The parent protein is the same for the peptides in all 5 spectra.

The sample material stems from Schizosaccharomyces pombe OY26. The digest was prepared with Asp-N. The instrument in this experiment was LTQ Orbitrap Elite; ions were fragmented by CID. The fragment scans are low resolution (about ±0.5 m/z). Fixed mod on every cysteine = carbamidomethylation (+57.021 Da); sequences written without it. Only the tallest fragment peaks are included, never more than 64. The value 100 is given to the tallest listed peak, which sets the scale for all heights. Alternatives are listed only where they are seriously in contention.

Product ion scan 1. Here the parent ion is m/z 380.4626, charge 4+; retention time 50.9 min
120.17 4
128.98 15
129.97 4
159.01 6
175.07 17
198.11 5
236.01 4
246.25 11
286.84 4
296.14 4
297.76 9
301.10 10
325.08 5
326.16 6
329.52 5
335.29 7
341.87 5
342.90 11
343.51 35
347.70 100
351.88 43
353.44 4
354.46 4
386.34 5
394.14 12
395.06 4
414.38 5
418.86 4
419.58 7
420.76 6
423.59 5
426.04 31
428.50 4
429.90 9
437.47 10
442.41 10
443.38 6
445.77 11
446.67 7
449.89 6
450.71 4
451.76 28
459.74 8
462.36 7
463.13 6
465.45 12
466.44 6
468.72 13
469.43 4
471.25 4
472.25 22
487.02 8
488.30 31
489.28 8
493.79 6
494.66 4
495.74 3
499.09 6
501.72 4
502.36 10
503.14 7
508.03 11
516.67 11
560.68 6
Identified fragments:
- 175.07: y1 +R
- 246.25: y2 +A
- 488.30: y4 +KN
- 394.14: y6++ +WL
- 426.04: y10+++
- 468.72: y11+++ +K
- 516.67: b8++
- 120.17: F immonium
- 159.01: W immonium
- 489.28: y4 isotope
Peptide matches:
1. DKRFANWLKNAR | very strong, 99%

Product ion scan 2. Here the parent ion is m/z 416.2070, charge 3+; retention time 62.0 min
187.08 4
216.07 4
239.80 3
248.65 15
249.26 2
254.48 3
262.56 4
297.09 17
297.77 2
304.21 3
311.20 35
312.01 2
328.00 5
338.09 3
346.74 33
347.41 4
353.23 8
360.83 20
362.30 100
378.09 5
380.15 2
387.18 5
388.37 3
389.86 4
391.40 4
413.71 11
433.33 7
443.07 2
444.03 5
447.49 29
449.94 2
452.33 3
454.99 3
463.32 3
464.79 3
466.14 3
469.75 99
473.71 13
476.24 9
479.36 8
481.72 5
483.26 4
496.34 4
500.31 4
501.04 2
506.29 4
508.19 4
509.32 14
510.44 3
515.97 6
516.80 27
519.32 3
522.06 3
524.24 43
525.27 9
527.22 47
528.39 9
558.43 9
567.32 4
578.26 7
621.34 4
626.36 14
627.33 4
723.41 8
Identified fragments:
- 527.22: y4
- 626.36: y5 +V
- 723.41: y6 +P
- 362.30: y6++
- 447.49: y8++ +GL
- 524.24: b5
- 621.34: b6 +P
- 311.20: b6++
- 360.83: b7++ +V
- 558.43: b10++ +EHE
- 509.32: y4-H2O
- 510.44: y4-H2O isotope
- 525.27: b5 isotope
- 528.39: y4 isotope
- 627.33: y5 isotope
Peptide matches:
1. DTHGLPVEHEI | very strong, 99%

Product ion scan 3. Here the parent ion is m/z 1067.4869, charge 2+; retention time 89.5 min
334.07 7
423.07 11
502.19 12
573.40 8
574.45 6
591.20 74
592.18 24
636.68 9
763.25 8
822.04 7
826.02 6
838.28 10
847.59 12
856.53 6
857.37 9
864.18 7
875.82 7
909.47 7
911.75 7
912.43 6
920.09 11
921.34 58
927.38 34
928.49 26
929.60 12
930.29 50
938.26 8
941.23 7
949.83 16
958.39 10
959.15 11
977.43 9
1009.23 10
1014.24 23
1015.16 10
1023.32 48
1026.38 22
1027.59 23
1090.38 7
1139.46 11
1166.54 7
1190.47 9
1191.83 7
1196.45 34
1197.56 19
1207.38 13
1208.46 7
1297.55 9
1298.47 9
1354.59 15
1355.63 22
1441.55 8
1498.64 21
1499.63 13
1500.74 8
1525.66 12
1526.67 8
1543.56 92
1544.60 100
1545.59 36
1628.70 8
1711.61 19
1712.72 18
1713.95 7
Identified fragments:
- 423.07: y4
- 591.20: y6 +PA
- 927.38: y9 +HQA
- 1026.38: y10 +V
- 1139.46: y11 +I
- 1196.45: y12 +G
- 1297.55: y13 +T
- 1354.59: y14 +G
- 1441.55: y15 +S
- 1498.64: y16 +G
- 938.26: b9
- 1207.38: b12 +GIV
- 1543.56: b15 +HQA
- 1711.61: b17 +PA
- 856.53: b17++
- 930.29: b18++ +F
- 958.39: b19++ +G
- 1023.32: b20++ +E
- 1090.38: b11-H2O
- 1525.66: b15-H2O
- 592.18: y6 isotope
- 1197.56: y12 isotope
- 1208.46: b12 isotope
- 1298.47: y13 isotope
- 1499.63: y16 isotope
- 1526.67: b15-H2O isotope
- 1544.60: b15 isotope
- 1712.72: b17 isotope
Peptide matches:
1. DYVEEGSGTGIVHQAPAFGEA | very strong, 99%

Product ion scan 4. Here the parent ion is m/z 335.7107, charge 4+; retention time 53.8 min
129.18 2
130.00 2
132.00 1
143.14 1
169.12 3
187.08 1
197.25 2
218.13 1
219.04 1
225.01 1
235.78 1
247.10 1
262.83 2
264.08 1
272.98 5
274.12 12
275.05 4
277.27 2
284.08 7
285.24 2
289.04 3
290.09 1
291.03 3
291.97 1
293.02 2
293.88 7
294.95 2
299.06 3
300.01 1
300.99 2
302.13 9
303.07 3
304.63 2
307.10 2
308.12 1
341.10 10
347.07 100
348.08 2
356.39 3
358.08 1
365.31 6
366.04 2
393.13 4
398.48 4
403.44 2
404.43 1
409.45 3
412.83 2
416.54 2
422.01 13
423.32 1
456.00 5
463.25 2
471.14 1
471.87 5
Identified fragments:
- 365.31: y6++
- 422.01: y7++ +L
- 347.07: y9+++ +PV
- 302.13: b2 +DW
- 284.08: b2-H2O
- 274.12: a2
Peptide matches:
1. DWPVLGKKLRK | very strong, 99%

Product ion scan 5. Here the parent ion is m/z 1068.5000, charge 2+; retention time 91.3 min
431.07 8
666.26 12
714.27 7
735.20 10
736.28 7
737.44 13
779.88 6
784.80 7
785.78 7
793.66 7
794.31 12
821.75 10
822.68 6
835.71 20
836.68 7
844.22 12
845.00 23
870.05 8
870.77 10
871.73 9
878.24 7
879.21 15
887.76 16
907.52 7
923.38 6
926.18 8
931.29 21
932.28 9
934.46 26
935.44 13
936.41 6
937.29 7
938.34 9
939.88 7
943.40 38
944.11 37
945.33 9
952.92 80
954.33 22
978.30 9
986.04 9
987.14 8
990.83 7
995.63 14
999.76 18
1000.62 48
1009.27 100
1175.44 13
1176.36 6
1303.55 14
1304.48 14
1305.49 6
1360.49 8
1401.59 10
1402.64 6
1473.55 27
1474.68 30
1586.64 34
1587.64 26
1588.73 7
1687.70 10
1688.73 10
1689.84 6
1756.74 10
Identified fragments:
- 1401.59: y13
- 735.20: b6
- 931.29: b8 +PV
- 1175.44: b10 +DE
- 1303.55: b11 +Q
- 1360.49: b12 +G
- 1473.55: b13 +L
- 737.44: b13++
- 1586.64: b14 +L
- 1687.70: b15 +T
- 952.92: b17++ +SE
- 1009.27: b18++ +I
- 431.07: y4-H2O
- 1756.74: b16-H2O
- 943.40: y9-H2O or b17-H2O++
- 932.28: b8 isotope
- 1176.36: b10 isotope
- 1402.64: y13 isotope
- 1474.68: b13 isotope
- 1587.64: b14 isotope
- 1688.73: b15 isotope
Peptide matches:
1. DHQPPCPVDEQGLLTSEIT | very strong, 99%

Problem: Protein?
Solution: Isoleucine--tRNA ligase, cytoplasmic (irs1, O13651).

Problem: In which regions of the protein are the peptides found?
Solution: DTHGLPVEHEI (80-90), DYVEEGSGTGIVHQAPAFGEA (307-327), DHQPPCPVDEQGLLTSEIT (341-359), DKRFANWLKNAR (438-449), DWPVLGKKLRK (892-902).

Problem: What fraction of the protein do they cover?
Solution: They cover 74 of 1064 residues (7%).